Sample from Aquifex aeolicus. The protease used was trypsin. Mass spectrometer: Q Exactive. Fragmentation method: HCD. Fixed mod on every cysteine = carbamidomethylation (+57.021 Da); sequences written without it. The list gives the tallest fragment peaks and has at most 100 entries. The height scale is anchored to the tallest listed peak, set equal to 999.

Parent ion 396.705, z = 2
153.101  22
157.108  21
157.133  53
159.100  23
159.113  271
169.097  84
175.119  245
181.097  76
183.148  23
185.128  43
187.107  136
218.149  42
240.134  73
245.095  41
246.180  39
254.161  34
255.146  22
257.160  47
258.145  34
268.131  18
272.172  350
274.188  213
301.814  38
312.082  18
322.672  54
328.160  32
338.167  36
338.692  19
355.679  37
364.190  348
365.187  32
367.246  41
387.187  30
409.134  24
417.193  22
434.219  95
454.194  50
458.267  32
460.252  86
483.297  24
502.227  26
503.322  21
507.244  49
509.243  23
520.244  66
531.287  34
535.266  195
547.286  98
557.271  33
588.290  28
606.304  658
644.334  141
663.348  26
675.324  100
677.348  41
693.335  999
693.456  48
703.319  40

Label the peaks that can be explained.
175.12 is y1 +R; 274.19 is y2 +V; 434.22 is y3 +C; 535.27 is y4 +T; 606.30 is y5 +A; 693.34 is y6 +S; 187.11 is b2 +VS; 258.15 is b3 +A; 157.11 is y1-H2O; 257.16 is y2-NH3; 417.19 is y3-NH3; 588.29 is y5-H2O; 675.32 is y6-H2O; 338.17 is y6-H2O^2+; 169.10 is b2-H2O; 240.13 is b3-H2O; 159.11 is a2

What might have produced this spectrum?
- VSATCVR [99%]

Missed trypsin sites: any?
No missed cleavages.

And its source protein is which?
Aspartate-semialdehyde dehydrogenase (asd, O67716), residues 232 to 238.

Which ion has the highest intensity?
m/z 693.335: y6, the last 6 residues (SATCVR), charge 1+.